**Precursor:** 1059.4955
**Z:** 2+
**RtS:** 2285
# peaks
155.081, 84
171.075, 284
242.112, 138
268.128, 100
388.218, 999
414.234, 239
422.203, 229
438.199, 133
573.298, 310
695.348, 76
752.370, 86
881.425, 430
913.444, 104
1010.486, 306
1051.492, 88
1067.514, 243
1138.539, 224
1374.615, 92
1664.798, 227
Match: GEP[+15.9949]GPPGPAGFAGPPGADGQP[+15.9949]GAK
Certainty: 35%
Close rivals: none
Fragment ions:
  155.081 int GP
  171.075 int P[+15.9949]G
  242.112 int QP[+15.9949]
  268.128 int P[+15.9949]GP
  388.218 y4+
  422.203 int P[+15.9949]GPPG
  438.199 int PPGAD
  573.298 y6+
  881.425 y20++
  913.444 y10+
  1010.486 y11+
  1051.492 b12+
  1067.514 y12+
  1138.539 y13+
  1664.798 y19+

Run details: Species sampled: Homo sapiens. Sample conditions: material: skin, forearm (sun-exposed). The enzyme used for digestion was trypsin. Spectrometer: LTQ Orbitrap Velos.